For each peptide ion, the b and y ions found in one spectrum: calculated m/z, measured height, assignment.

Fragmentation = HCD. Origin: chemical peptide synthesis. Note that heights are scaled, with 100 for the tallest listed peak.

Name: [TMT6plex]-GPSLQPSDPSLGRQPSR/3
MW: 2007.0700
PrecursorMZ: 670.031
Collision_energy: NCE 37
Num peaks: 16
175.12 8 y_1
287.19 4 b_1
359.20 3 y_3
407.24 1 y_7²⁺
450.75 1 y_8²⁺
471.28 9 b_3
487.26 3 y_4
499.28 100 y_9²⁺
584.36 13 b_4
648.84 2 y_12²⁺
712.42 18 b_5
861.45 1 y_16²⁺
896.50 1 b_7
917.49 1 b_16²⁺
997.55 6 y_9
1011.53 23 b_8

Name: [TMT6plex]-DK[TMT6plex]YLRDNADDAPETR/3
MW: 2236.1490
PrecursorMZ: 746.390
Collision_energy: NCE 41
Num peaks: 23
175.12 48 y_1
276.17 97 y_2
345.20 18 b_1
351.73 2 b_2²⁺
405.21 3 y_3
433.26 6 b_3²⁺
489.80 5 b_4²⁺
502.26 14 y_4
567.86 4 b_5²⁺
573.30 100 y_5
625.37 15 b_6²⁺
682.39 3 b_7²⁺
688.33 24 y_6
702.46 3 b_2
775.42 23 b_9²⁺
832.94 54 b_10²⁺
868.45 8 b_11²⁺
874.39 4 y_8
978.60 3 b_4
981.50 3 b_13²⁺
988.43 8 y_9
1032.03 7 b_14²⁺
1103.46 3 y_10

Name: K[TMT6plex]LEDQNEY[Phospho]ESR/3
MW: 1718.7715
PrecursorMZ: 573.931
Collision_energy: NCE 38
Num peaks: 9
175.12 27 y_1
262.15 24 y_2
391.19 15 y_3
471.35 100 b_2
600.39 37 b_3
634.22 46 y_4
715.42 27 b_4
763.27 28 y_5
877.31 24 y_6

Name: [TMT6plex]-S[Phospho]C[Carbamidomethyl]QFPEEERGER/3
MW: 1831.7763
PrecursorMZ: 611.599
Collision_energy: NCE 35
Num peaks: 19
175.12 92 y_1
259.15 51 y_4²⁺
323.67 100 y_5²⁺
361.18 21 y_3
388.19 58 y_6²⁺
397.17 19 b_1
452.71 3 y_7²⁺
501.24 71 y_8²⁺
517.28 7 y_4
557.20 3 b_2
574.77 44 y_9²⁺
638.80 8 y_10²⁺
646.33 6 y_5
685.26 44 b_3
718.81 34 y_11²⁺
829.84 9 b_11²⁺
832.33 23 b_4
1001.46 10 y_8
1058.42 5 b_6

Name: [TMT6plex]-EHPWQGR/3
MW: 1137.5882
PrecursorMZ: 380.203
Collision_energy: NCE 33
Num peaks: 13
175.12 18 y_1
232.14 12 y_2
248.64 10 b_2²⁺
273.64 2 y_4²⁺
297.17 3 b_3²⁺
322.17 48 y_5²⁺
359.21 98 b_1
360.20 69 y_3
390.21 2 b_4²⁺
496.27 71 b_2
546.28 100 y_4
643.33 28 y_5
780.39 2 y_6

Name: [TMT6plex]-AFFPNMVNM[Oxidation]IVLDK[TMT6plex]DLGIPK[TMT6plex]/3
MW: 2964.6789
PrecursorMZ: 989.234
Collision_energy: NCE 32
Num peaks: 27
301.21 18 b_1
376.28 9 y_1
448.28 24 b_2
473.33 100 y_2
586.41 5 y_3
595.34 49 b_3
614.91 52 y_7²⁺
643.43 14 y_4
672.42 5 y_8²⁺
728.96 5 y_9²⁺
756.52 21 y_5
778.49 7 y_10²⁺
806.44 7 b_5
835.04 5 y_11²⁺
871.55 5 y_6
937.48 10 b_6
965.58 6 y_13²⁺
1015.11 3 y_14²⁺
1036.55 8 b_7
1048.08 4 b_14²⁺
1150.59 4 b_8
1186.18 15 y_17²⁺
1190.64 5 b_17²⁺
1247.19 8 b_18²⁺
1259.71 3 y_18²⁺
1343.83 2 y_8
1456.91 3 y_9

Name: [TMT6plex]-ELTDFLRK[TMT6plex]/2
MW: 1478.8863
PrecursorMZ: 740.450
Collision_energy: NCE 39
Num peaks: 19
359.21 89 b_1
376.28 91 y_1
396.77 64 y_4²⁺
454.28 7 y_5²⁺
472.30 32 b_2
504.81 3 y_6²⁺
532.38 6 y_2
552.82 11 b_7²⁺
561.35 33 y_7²⁺
573.34 12 b_3
645.46 5 y_3
688.37 100 b_4
792.53 83 y_4
835.44 19 b_5
907.56 8 y_5
948.52 12 b_6
1008.60 13 y_6
1104.63 16 b_7
1121.69 24 y_7

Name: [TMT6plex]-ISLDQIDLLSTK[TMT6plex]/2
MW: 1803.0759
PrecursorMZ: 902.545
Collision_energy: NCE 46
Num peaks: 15
343.25 80 b_1
376.28 39 y_1
430.29 72 b_2
477.32 24 y_2
543.37 18 b_3
564.36 30 y_3
658.40 100 b_4
677.44 11 y_4
786.46 29 b_5
790.52 8 y_5
899.54 5 b_6
905.55 4 y_6
1014.57 28 b_7
1018.63 1 y_7
1127.65 3 b_8

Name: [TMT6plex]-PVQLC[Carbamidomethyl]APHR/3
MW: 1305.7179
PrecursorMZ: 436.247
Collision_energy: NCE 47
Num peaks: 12
156.59 1 y_2²⁺
175.12 77 y_1
205.12 4 y_3²⁺
312.18 19 y_2
327.22 10 b_1
409.23 40 y_3
426.29 100 b_2
480.27 18 y_4
554.35 56 b_3
640.30 15 y_5
667.43 5 b_4
753.38 3 y_6